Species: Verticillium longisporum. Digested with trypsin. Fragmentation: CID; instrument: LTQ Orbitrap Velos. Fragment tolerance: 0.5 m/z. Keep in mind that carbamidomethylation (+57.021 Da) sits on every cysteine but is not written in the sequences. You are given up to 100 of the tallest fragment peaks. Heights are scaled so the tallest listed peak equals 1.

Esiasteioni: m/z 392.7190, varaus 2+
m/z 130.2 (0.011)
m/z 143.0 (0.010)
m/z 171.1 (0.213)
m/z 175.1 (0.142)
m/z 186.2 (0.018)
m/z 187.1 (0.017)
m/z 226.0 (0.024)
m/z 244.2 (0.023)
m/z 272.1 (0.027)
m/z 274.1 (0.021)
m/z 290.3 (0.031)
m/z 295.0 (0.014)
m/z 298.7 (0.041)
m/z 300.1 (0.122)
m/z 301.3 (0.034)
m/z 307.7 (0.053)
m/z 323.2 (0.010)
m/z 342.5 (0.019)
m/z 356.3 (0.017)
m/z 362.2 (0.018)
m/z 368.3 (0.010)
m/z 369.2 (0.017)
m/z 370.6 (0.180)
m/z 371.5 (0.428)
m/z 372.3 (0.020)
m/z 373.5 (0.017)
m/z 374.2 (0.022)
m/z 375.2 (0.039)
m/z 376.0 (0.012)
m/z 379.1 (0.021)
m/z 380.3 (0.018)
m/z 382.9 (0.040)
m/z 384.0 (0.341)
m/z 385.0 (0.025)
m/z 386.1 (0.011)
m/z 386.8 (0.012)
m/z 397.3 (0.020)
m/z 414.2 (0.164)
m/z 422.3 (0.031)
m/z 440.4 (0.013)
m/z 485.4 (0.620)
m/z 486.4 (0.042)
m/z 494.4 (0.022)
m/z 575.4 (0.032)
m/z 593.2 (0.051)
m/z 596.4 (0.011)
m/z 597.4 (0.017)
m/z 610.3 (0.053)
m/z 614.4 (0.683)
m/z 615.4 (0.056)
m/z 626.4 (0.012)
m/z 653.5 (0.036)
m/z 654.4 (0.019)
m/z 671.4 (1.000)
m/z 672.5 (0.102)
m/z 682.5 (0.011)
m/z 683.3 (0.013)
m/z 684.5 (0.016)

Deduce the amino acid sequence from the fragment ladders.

Taking the precursor at m/z 392.7190 with its charge of 2+, we get a neutral mass of 783.423 Da.

From the C-terminus, the y series, with water plus one proton (19.018) as its origin:
y1 175.1: +156.1 = R
y2 274.1: +99.0 = V
y4 485.4: +211.3 = a gap that fits N + P (order open)
y5 614.4: +129.0 = E
y6 671.4: +57.0 = G
Delta (MH+ - last y): 113.0 = L/I

Starting from a proton (1.007), the b series reads from the N-terminus:
b2 171.1: +170.1 = a gap that fits A + V, or G + L/I (order open)
b3 300.1: +129.0 = E
b4 414.2: +114.1 = N
b6 610.3: +196.1 = a gap that fits P + V (order open)
The whole peptide (MH+ - H2O) lies 156.1 above the last b ion, matching R

Joining the ladders at b 414.2 and y 274.1: 97.1 = P

The spectrum matches IGENPVR, whose calculated mass is 783.424 Da. Note that the steps do not separate L from I.

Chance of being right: 99%
Marked peaks:
- b2+, 171.1
- y1+, 175.1
- a3+, 272.1
- y2+, 274.1
- b3+, 300.1
- y5++, 307.7
- precursor-H2O++, 384.0
- b4+, 414.2
- y4+, 485.4
- y4+ iso1, 486.4
- b5-NH3+, 494.4
- b6-NH3+, 593.2
- b6+, 610.3
- y5+, 614.4
- y5+ iso1, 615.4
- y6+, 671.4
- y6+ iso1, 672.5